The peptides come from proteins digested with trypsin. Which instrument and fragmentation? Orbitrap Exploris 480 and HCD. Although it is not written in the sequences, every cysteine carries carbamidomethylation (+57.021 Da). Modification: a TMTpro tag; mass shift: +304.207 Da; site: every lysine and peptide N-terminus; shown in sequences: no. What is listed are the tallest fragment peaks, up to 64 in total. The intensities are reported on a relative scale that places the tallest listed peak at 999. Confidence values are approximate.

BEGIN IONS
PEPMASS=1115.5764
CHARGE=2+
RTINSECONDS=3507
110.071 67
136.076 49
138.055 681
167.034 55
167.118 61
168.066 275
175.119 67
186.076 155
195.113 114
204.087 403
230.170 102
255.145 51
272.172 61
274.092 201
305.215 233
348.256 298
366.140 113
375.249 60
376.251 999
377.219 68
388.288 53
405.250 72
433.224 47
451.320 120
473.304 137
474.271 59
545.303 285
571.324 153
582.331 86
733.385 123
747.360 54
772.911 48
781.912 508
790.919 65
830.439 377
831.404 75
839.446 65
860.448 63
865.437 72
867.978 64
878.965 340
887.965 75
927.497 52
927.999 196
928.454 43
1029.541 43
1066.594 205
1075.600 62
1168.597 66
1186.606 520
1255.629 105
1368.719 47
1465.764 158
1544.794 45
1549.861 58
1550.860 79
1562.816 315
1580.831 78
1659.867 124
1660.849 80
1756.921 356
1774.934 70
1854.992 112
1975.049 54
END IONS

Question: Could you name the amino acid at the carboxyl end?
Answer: R, that is, arginine.

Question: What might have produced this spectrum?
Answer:
1. APPPPIS[Phospho]PTQLSDVSSPR: 99%

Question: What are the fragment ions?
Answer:
m/z 167.118: internal-PP-CO
m/z 175.119: y1
m/z 195.113: internal-PP
m/z 255.145: y2-NH3
m/z 272.172: y2
m/z 305.215: tag ion
m/z 348.256: a1
m/z 376.251: b1
m/z 405.250: internal-PPPI
m/z 473.304: b2
m/z 545.303: y5
m/z 733.385: y14-H3PO4(2+)
m/z 747.360: y7
m/z 781.912: y15-H3PO4(2+)
m/z 830.439: y16-H3PO4(2+)
m/z 860.448: y8
m/z 878.965: y17-H3PO4(2+)
m/z 1066.594: prec-H3PO4(2+)
m/z 1168.597: y11-H2O
m/z 1186.606: y11
m/z 1255.629: y12-H3PO4
m/z 1368.719: y13-H3PO4
m/z 1465.764: b11-H2O
m/z 1562.816: y15-H3PO4
m/z 1659.867: y16-H3PO4
m/z 1756.921: y17-H3PO4

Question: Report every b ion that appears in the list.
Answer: b1 and b2.

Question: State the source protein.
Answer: Ankycorbin (RAI14, Q9P0K7), residues 275 to 292.